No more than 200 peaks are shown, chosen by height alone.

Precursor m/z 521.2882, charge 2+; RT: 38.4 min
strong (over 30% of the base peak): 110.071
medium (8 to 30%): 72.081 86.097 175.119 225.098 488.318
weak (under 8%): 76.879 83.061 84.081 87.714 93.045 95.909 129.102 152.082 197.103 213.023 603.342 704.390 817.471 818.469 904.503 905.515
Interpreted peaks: {"175.119": "y1+", "488.318": "y4+", "603.342": "y5+", "704.390": "y6+", "817.471": "y7+", "904.503": "y8+", "225.098": "b2+", "197.103": "a2+", "72.081": "imm V", "86.097": "imm L/I", "110.071": "imm H", "818.469": "y7+ isotope"}
Suggested sequence: HSLTDLTVR [very strong, 99%]
PTMs: none; Monoisotopic mass: 1040.5615 Da; Mass error: +0.4 ppm; Explained intensity: 86%; Cleavages seen: 6 of 8; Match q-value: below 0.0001; Source protein: Imidazoleglycerol-phosphate dehydratase HisB (hisB, A0ACD4B9Y8); Observed mass: 1040.562 Da

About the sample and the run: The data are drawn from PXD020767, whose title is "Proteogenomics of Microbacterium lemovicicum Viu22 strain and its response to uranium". Organism(s): Microbacterium sp. LEw-1055. Sample conditions: strain: Viu22. Proteins were proteolysed with trypsin. Measurements were performed with Q Exactive HF as the instrument.